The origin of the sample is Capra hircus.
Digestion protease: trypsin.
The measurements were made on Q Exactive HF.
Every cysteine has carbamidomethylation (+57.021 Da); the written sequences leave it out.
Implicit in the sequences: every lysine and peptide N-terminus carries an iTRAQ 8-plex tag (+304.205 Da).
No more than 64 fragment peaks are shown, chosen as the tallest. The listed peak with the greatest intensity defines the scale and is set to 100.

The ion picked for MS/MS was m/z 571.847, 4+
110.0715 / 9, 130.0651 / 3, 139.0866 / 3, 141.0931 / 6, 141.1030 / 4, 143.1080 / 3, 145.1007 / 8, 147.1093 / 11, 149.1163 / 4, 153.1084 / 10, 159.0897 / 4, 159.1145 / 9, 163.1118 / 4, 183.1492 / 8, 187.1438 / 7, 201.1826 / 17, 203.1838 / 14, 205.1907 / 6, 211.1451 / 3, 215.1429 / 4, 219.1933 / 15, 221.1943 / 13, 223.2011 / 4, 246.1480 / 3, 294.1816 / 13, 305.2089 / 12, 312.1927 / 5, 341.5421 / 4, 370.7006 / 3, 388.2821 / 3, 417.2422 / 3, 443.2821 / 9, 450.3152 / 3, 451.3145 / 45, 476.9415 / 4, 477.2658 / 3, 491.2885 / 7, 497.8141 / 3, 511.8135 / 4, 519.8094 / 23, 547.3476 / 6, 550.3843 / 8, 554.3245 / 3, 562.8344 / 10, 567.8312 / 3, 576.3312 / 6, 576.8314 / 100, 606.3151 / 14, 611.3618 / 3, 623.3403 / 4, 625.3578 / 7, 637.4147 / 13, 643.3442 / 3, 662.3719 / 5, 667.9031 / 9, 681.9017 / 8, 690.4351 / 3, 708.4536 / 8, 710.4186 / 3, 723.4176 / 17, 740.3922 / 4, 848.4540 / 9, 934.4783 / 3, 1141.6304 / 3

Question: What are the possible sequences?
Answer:
1. WDKNPLTLASVK (prob. 0.99)

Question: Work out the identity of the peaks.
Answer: {"159.09": "immonium W", "294.18": "PLT-H2O internal", "305.21": "cleaved tag", "312.19": "PLT internal", "451.31": "y1", "491.29": "b1", "519.81": "b3++", "547.35": "KN internal", "550.38": "y2", "567.83": "b4-H2O++", "576.83": "b4++", "606.32": "b2", "625.36": "b5++", "637.41": "y3", "662.37": "DKN internal", "681.90": "b6++", "690.44": "y4-H2O", "708.45": "y4", "723.42": "b7-H2O++"}

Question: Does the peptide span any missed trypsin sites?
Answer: 1 altogether: after K3.

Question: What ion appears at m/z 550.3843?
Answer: It is y2 at m/z 550.3843: the last 2 residues (VK), charge 1+.

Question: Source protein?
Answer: Phosphopentomutase (PGM2, A0A452ERF7), residues 42 to 53.